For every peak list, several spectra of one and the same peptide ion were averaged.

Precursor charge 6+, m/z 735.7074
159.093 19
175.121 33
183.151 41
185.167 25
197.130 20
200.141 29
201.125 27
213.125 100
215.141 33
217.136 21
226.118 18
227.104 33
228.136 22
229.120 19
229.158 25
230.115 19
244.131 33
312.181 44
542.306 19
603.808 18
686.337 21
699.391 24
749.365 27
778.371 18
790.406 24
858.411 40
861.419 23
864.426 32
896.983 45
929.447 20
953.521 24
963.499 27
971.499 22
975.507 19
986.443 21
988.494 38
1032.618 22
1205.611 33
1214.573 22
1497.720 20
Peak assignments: y1 +R at 175.121 | y8 at 858.411 | y9 +I at 971.499 | y11 +PH at 1205.611 | b9 at 864.426 | b10 +V at 963.499 | int(PLLSM) at 542.306
Putative peptide: GEIHAAGLDVFEQEPLSVDSPLLSMAN[Deamidated]VVALPHIGSATHETR
Confidence: 60%
Lower-ranked matches: nothing close

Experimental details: The sample was obtained from Escherichia coli. How were the ions fragmented? By HCD.